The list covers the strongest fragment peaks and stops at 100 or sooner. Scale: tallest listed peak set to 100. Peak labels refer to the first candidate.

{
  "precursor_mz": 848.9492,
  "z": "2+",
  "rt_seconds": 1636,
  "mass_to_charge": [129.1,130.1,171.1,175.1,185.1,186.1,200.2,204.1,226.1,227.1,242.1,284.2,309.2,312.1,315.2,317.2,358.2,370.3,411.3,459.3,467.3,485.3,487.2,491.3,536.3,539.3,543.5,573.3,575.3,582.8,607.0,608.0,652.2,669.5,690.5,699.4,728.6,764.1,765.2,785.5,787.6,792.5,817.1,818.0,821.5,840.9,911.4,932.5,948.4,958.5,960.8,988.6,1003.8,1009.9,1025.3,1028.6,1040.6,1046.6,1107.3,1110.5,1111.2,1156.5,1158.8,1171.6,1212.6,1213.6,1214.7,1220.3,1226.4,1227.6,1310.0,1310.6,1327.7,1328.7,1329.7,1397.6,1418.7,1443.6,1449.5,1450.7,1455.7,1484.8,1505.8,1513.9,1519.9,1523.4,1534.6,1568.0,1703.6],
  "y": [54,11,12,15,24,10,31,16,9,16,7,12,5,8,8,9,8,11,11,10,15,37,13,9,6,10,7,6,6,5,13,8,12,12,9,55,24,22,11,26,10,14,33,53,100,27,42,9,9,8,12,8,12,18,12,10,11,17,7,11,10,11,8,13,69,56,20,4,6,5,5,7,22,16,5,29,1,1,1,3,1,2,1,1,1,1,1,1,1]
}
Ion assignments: {"175.1": "y1", "312.1": "y2", "411.3": "y3", "539.3": "y4", "652.2": "y5", "1212.6": "y9", "607.0": "y9²⁺", "1327.7": "y10", "728.6": "y11²⁺", "764.1": "y12²⁺", "171.1": "b2", "242.1": "b3", "370.3": "b4", "485.3": "b5", "1158.8": "b10", "821.5": "y6-NH3", "1310.6": "y10-NH3", "467.3": "b5-H2O", "1028.6": "b9-NH3", "1505.8": "b13-NH3", "1213.6": "y9+i", "1328.7": "y10+i"}
ID: AVAKDPNYWIQVHR [firm, 99%]
Modified residues: none | Calculated monoisotopic mass: 1695.8845 Da | Precursor mass error: -0.4 ppm | Intensity explained: 37% | Backbone bonds with an ion: 9 of 13 | Source protein: Partitioning defective 3 homolog (Pard3, Q99NH2) | Location: 37-50 | Species: Mus musculus | Precursor neutral mass: 1695.884 Da | Residues the ladder does not order: A1-V2, P6-W9

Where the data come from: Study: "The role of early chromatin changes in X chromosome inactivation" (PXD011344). Species sampled: Mus musculus. Recorded for this sample: strain: TX1072 female embryonic stem cell line or derived clone; material: embryonic stem cell nuclear extract; extract: anti-FLAG immunoprecipitation, on-bead digest. Digestion enzyme: trypsin. Run on Orbitrap Fusion, fragmented with HCD. The fragment scans are low resolution (about ±0.5 m/z).